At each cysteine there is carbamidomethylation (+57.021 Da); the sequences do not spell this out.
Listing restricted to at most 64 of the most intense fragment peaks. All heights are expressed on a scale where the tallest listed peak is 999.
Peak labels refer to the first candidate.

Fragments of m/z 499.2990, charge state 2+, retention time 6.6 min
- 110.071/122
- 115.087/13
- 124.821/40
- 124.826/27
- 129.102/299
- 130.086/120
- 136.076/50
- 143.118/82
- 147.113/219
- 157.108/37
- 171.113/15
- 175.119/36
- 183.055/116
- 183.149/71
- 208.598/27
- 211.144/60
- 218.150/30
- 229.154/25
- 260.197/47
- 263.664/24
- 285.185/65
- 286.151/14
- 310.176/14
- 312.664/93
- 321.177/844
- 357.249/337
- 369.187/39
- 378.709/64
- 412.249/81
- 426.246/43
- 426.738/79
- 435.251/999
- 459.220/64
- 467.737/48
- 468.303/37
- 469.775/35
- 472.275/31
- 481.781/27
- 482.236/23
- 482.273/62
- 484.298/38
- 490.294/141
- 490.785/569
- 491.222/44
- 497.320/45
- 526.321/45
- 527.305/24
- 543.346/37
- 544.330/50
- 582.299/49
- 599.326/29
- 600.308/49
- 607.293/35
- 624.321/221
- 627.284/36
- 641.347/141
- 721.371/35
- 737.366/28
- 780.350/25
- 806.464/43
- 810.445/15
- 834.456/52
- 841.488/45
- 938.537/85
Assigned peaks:
- 129.102: y1-H2O
- 130.086: y1-NH3
- 147.113: y1
- 183.149: int PI-CO
- 211.144: int PI
- 260.197: y2
- 263.664: b4^2+
- 312.664: b5-NH3^2+
- 321.177: b5^2+
- 357.249: y3
- 369.187: int RDP
- 426.246: b7^2+
- 472.275: y4
- 482.273: int RDPI
- 490.294: parent-H2O^2+
- 490.785: parent-NH3^2+
- 526.321: b4
- 624.321: b5-NH3
- 641.347: b5
- 721.371: b6-NH3
- 834.456: b7-NH3
- 841.488: y7
Proposed peptide: RVNRDPIK
Probability correct: 0.99
Modified residues: none
Formula: C42H76N16O12
Precursor mass error: +0.6 ppm
Explained intensity: 56%
Backbone bonds with an ion: 5 of 7
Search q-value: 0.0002
Source protein: Titin (TTN, Q8WZ42)
Neutral mass: 996.583 Da
Stretches of unproven order: V2-R4

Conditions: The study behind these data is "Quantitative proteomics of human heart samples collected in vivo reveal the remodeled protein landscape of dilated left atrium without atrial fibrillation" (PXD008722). The origin of the sample is Homo sapiens. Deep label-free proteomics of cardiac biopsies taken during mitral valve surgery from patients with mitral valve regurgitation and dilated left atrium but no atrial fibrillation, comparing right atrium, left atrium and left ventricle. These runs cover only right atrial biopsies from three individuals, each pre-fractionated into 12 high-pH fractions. Sample details: material: right atrium biopsy; clinical group: mitral valve regurgitation; fraction: 1. The proteins were cleaved with trypsin. Instrument: Q Exactive, HCD.